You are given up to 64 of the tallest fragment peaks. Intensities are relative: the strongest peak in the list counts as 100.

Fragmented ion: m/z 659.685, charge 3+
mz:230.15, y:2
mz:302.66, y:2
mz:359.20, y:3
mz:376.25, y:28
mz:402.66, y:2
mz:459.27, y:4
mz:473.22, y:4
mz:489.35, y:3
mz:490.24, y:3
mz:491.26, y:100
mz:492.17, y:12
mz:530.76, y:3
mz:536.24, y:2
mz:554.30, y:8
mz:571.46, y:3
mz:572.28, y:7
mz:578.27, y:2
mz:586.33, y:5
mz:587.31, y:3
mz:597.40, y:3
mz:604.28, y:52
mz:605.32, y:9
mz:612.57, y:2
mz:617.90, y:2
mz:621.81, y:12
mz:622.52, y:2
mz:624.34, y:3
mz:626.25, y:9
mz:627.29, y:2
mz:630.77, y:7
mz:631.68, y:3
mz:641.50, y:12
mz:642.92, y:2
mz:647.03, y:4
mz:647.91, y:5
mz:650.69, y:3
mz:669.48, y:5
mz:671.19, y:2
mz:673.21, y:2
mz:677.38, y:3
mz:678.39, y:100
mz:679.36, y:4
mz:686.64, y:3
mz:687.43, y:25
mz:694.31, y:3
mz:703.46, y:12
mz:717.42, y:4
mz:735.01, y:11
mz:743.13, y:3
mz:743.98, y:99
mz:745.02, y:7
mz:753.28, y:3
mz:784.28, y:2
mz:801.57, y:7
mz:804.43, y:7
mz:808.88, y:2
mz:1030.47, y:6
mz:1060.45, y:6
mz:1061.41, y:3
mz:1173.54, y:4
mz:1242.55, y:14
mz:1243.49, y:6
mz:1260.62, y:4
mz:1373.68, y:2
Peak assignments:
m/z 376.25: y1+
m/z 491.26: y2+
m/z 604.28: y3+
m/z 302.66: y3++
m/z 717.42: y4+
m/z 804.43: y5+
m/z 459.27: y6++
m/z 703.46: y10++
m/z 572.28: b5+
m/z 1060.45: b9+
m/z 530.76: b9++
m/z 1173.54: b10+
m/z 1260.62: b11+
m/z 630.77: b11++
m/z 1373.68: b12+
m/z 687.43: b12++
m/z 743.98: b13++
m/z 586.33: y3-H2O+
m/z 554.30: b5-H2O+
m/z 578.27: b10-H2O++
m/z 1242.55: b11-H2O+
m/z 621.81: b11-H2O++
m/z 678.39: b12-H2O++
m/z 735.01: b13-H2O++
m/z 492.17: y2+ M+1
m/z 605.32: y3+ M+1
m/z 1061.41: b9+ M+1
Assignment: ELETVC[Carbamidomethyl]NDVLSLLDK[TMT6plex]
Estimated confidence: 99%
PTMs: carbamidomethylation on C6 and a TMT 6/10/11-plex tag on K15
Monoisotopic mass: 1976.0339 Da
Cleavages seen: 7 of 14
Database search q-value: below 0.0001
Protein: 14-3-3 protein eta (YWHAH, Q04917)
Residues: 92-106
Species: Homo sapiens
Order not shown by the fragments: E1-V5, C6-V9

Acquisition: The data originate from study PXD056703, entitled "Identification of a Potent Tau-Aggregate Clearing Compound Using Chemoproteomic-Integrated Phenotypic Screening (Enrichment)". Material from Homo sapiens was analysed. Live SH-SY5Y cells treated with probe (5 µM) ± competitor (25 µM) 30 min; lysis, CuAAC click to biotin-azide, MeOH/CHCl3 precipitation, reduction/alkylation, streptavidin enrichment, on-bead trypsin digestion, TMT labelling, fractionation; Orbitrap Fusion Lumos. The sample: strain: SH-SY5Y; material: cell lysate; extract: streptavidin enrichment of probe-labelled proteins. The protein sample was treated with trypsin for digestion. Tandem mass spectra were obtained on Orbitrap Fusion Lumos by means of CID fragmentation. Expect fragment mass errors of up to 0.5 m/z.